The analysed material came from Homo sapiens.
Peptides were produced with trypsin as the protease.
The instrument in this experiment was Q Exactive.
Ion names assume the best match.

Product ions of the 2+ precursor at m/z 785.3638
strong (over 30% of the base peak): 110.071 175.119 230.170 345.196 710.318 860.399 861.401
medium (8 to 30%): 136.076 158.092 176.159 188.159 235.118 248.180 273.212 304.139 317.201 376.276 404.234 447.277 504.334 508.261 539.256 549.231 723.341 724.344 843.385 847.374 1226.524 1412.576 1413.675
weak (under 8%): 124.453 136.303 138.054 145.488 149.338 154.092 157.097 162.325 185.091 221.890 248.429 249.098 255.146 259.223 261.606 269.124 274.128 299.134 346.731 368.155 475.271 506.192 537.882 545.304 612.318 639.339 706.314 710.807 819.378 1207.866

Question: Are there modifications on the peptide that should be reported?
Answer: Yes, it bears a TMT 6/10/11-plex tag on the N-terminus.

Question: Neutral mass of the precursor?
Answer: Neutral mass: 1568.713 Da; formula: (m/z − 1.00728) × 2.

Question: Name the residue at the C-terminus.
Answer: Residue: arginine (R).

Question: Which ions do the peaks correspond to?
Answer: 175.119 is y1; 539.256 is y5; 723.341 is y7; 860.399 is y8; 345.196 is b1; 508.261 is b2; 710.318 is b4; 847.374 is b5; 158.092 is y1-NH3; 706.314 is y7-NH3; 317.201 is a1; 819.378 is a5; 299.134 is int(PSGG); 549.231 is int(PSGGSY); 110.071 is Imm-H; 136.076 is Imm-Y; 230.170 is cleaved tag

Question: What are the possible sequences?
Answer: (tmt)-DYSDHPSGGSYR (95%)

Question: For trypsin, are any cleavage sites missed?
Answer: None were missed.

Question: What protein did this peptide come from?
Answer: RNA-binding motif protein, X chromosome (RBMX, P38159), residues 271 to 282; it is shared, with other genes numbering 1.

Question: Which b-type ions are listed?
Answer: b1, b2, b4 and b5.

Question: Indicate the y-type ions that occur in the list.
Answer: y1, y5, y7 and y8.